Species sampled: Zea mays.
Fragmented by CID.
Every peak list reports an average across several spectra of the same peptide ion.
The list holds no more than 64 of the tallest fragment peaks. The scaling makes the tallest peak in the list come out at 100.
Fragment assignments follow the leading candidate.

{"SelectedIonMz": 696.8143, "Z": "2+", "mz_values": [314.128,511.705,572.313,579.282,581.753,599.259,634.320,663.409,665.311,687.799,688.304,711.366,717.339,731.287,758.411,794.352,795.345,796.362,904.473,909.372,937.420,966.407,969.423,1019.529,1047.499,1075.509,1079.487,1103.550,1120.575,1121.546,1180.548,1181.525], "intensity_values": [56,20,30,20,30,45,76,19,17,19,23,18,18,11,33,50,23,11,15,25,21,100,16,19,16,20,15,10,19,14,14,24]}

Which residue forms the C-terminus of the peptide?
Arginine, symbol R.

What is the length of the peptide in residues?
12 residues.

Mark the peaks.
y5 (634.320) | y6 (794.352) | y7 (909.372) | y8 (966.407) | y9 (1079.487) | y10 (1180.548) | b3 (314.128) | b6 (599.259) | y10-H2O 2+ (581.753) | prec-H2O 2+ (687.799) | prec-NH3 2+ (688.304) | y6 iso1 (795.345)

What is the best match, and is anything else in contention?
PDTLGDC(+57.02)PFSQR [0.99]

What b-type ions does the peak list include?
b3 and b6.

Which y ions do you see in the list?
y5, y6, y7, y8, y9 and y10.